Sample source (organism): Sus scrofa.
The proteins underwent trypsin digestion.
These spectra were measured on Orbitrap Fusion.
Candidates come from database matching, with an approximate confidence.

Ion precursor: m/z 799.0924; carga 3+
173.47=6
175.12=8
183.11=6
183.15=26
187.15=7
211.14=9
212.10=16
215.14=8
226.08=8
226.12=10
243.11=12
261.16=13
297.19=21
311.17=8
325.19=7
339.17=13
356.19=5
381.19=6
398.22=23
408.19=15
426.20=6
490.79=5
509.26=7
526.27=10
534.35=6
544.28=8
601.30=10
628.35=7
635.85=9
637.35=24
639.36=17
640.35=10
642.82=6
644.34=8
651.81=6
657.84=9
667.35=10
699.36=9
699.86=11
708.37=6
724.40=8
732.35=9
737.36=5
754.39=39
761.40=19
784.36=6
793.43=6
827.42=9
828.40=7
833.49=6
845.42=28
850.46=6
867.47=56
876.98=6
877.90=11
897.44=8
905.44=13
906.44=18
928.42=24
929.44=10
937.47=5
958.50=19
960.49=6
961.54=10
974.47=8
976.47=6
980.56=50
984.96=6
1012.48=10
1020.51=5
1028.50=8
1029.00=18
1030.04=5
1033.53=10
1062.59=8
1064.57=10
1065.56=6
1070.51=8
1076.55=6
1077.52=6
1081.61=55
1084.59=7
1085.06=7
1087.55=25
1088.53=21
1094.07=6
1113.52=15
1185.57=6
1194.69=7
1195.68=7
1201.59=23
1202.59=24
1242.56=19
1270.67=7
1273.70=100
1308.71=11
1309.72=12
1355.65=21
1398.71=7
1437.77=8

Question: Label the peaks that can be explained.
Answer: 183.15 -> a2+, 211.14 -> b2+, 261.16 -> y2+, 381.19 -> y3-NH3+, 398.22 -> y3+, 490.79 -> y8++, 526.27 -> y4+, 639.36 -> y5+, 644.34 -> b6+, 737.36 -> y6-NH3+, 754.39 -> y6+, 761.40 -> y20+++, 827.42 -> b8-H2O+, 845.42 -> b8+, 867.47 -> y7+, 958.50 -> b9+, 980.56 -> y8+, 1064.57 -> y9-NH3+, 1070.51 -> b10-NH3+, 1081.61 -> y9+, 1087.55 -> b10+, 1194.69 -> y10+, 1195.68 -> y10+ iso1, 1201.59 -> b11+, 1202.59 -> b11+ iso1, 1398.71 -> b13-NH3+, 1437.77 -> y12+

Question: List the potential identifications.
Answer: IPQGTFSNLENLTLLDLQHNK [98%]